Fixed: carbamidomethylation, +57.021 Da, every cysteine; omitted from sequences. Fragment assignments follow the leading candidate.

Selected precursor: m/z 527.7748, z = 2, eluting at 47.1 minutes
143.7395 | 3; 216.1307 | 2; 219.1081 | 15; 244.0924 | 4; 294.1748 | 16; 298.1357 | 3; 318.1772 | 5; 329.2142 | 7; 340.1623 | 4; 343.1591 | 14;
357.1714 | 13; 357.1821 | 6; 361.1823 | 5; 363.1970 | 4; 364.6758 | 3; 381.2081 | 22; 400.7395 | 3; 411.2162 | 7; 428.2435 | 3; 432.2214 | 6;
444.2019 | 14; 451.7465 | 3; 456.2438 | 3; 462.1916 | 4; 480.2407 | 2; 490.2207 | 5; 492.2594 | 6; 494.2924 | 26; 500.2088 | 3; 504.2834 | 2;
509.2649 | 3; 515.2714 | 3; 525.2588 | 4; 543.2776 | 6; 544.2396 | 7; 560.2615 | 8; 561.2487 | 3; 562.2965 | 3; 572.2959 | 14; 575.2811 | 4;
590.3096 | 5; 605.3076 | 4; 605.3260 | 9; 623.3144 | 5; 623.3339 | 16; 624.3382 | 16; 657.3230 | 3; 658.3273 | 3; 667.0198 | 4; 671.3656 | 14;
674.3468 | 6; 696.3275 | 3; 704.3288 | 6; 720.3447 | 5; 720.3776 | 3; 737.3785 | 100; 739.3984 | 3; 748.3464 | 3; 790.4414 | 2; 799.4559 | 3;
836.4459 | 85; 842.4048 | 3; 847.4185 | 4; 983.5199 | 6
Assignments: y2 = 294.1748 | y3 = 381.2081 | y4 = 494.2924 | y5 = 623.3339 | y6 = 737.3785 | y7 = 836.4459 | y8 = 983.5199 | y8^2 = 492.2594 | b2 = 219.1081 | b3 = 318.1772 | b4 = 432.2214 | b6 = 674.3468 | y3-H2O = 363.1970 | y5-H2O = 605.3260 | y6-NH3 = 720.3447 | b5-NH3 = 544.2396 | b6-NH3 = 657.3230 | internal SK = 216.1307 | internal NE = 244.0924 | internal ISK = 329.2142 | internal VNE = 343.1591 | internal NEI = 357.1714 | internal FVN = 361.1823 | internal VNEI = 456.2438
Best candidate: AFVNEISKF, confident
Mods: none
Formula: C50H75N11O14
Precursor mass error: -13.7 ppm
Explained intensity: 67%
Precursor neutral mass: 1053.535 Da
Peptide ends: one end was not made by the enzyme
Residues the ladder does not order: K8-F9

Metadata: Digestion enzyme: trypsin.